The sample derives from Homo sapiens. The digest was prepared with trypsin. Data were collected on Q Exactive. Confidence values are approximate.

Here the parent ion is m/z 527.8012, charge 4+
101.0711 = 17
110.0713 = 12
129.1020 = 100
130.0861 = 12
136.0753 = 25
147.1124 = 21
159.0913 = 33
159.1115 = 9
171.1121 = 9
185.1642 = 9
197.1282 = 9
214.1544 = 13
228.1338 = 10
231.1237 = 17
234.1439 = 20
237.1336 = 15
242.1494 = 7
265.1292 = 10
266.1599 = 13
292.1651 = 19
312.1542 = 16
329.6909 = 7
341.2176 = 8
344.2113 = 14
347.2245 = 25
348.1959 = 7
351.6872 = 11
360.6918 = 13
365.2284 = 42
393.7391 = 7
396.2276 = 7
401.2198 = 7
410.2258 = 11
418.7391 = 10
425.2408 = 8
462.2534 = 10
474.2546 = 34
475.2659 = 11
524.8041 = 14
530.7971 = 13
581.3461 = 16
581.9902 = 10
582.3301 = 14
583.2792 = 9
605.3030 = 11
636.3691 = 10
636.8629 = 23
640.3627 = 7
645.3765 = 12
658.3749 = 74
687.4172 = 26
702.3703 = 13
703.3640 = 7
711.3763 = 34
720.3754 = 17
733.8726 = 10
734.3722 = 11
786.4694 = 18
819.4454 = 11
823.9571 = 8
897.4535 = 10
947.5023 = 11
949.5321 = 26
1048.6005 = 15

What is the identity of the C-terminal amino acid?
Lysine, i.e. K.

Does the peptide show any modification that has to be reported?
None to report.

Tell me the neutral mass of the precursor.
2107.176 Da, obtained as 4 × (m/z − 1.00728).

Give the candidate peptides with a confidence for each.
- KHVPGGGSVQIVYKPVDLSK - 0.99

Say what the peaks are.
129.1020	y(1)-H2O
658.3749	y(6)
365.2284	b(3)
474.2546	b(10)++
949.5321	y(8)
347.2245	y(3)
136.0753	imm Y
636.8629	y(11)-NH3++
147.1124	y(1)
234.1439	y(2)
292.1651	internal-YK
786.4694	y(7)
101.0711	imm Q
720.3754	b(8)
312.1542	internal-PVD
581.3461	y(10)++
237.1336	internal-HV
1048.6005	y(9)
582.3301	y(17)+++ iso1
524.8041	y(9)++
702.3703	b(8)-H2O
266.1599	b(2)
214.1544	internal-QI-CO
530.7971	b(11)++
360.6918	b(8)++
645.3765	y(11)++
110.0713	imm H
130.0861	y(1)-NH3
947.5023	b(10)
410.2258	b(9)++
475.2659	y(8)++
819.4454	b(9)
351.6872	b(8)-H2O++
462.2534	y(4)
636.3691	y(11)-H2O++
581.9902	y(17)+++
228.1338	internal-VQ
197.1282	internal-VP
425.2408	internal-PVDL
341.2176	internal-VQI
393.7391	y(7)++
329.6909	y(6)++
242.1494	internal-QI
640.3627	y(6)-H2O
401.2198	b(9)-H2O++

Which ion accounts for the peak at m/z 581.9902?
What appears at m/z 581.9902 is y(17)+++, namely the last 17 residues (PGGGSVQIVYKPVDLSK), charge 3+.

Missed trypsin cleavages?
Number missed: 1, directly after K1.

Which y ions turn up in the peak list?
y1, y2, y3, y4, y6, y7, y8, y9, y10, y11 and y17.

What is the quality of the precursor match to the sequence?
The mass error is -1.6 ppm, as the calculated m/z is 527.8020.